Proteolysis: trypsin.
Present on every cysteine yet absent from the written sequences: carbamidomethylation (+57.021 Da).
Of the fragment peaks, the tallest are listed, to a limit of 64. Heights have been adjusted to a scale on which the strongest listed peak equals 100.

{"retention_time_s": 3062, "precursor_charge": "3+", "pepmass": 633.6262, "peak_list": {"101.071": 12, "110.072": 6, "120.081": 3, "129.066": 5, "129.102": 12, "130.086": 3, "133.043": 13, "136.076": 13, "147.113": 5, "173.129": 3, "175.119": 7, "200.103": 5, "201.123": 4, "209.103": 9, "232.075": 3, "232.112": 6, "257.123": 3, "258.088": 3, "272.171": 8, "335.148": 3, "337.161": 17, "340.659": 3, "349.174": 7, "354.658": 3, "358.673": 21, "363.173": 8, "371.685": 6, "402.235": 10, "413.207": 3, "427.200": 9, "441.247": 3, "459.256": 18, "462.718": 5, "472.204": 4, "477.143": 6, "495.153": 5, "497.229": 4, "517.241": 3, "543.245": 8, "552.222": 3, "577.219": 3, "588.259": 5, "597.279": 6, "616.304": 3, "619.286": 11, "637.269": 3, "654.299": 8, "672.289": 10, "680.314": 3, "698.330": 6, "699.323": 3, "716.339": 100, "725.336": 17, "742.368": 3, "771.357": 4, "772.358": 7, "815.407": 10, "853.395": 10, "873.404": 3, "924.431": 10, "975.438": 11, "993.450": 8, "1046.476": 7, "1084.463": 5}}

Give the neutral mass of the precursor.
(m/z − 1.00728) × 3 = 1897.857 Da.

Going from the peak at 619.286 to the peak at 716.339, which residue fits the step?
With a residue mass of 97.053, proline (P) matches the gap of 97.053.

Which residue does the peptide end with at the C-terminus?
It is lysine (K).

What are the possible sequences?
AHQPYGAQACVPCGPGTK
Certainty: 99%

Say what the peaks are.
101.071 = immonium Q, 110.072 = immonium H, 129.066 = int GA, 129.102 = y1-H2O, 130.086 = y1-NH3, 133.043 = immonium C(cam), 136.076 = immonium Y, 147.113 = y1, 200.103 = int AQ, 209.103 = b2, 232.075 = int AC, 257.123 = int GAQ, 258.088 = int PC, 337.161 = b3, 354.658 = b7-NH3^2, 358.673 = y7^2, 363.173 = b7^2, 402.235 = y4, 427.200 = b8^2, 441.247 = y5-H2O, 459.256 = y5, 462.718 = b9^2, 517.241 = int PYGAQ, 597.279 = b5, 619.286 = y6, 637.269 = b6-NH3, 654.299 = b6, 698.330 = y7-H2O, 716.339 = y7, 725.336 = b7, 815.407 = y8, 853.395 = b8, 924.431 = b9, 975.438 = y9, 1046.476 = y10, 1084.463 = b10